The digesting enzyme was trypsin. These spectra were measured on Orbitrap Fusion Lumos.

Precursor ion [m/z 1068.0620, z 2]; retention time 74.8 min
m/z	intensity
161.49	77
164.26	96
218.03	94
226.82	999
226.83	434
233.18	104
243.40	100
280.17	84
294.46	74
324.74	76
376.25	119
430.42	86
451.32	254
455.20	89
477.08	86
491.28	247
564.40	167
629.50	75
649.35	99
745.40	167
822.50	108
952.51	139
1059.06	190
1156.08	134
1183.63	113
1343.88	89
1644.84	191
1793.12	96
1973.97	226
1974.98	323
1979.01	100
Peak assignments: 376.25 b1; 451.32 y1; 491.28 b2; 564.40 y2; 649.35 b4; 952.51 b7; 1059.06 prec-H2O(2+); 1183.63 y7; 1644.84 y12
Sequence: [TMTpro]-ADTGFGVMTEEELK[TMTpro]
Est. probability: 99%
Modifications: a TMTpro tag on the N-terminus and a TMTpro tag on K14; Elemental formula: C81[13C]14H153N17[15N]4O31S; Cleavages seen: 6 of 13; Residues the ladder does not order: T3-G4, F5-V7, M8-E12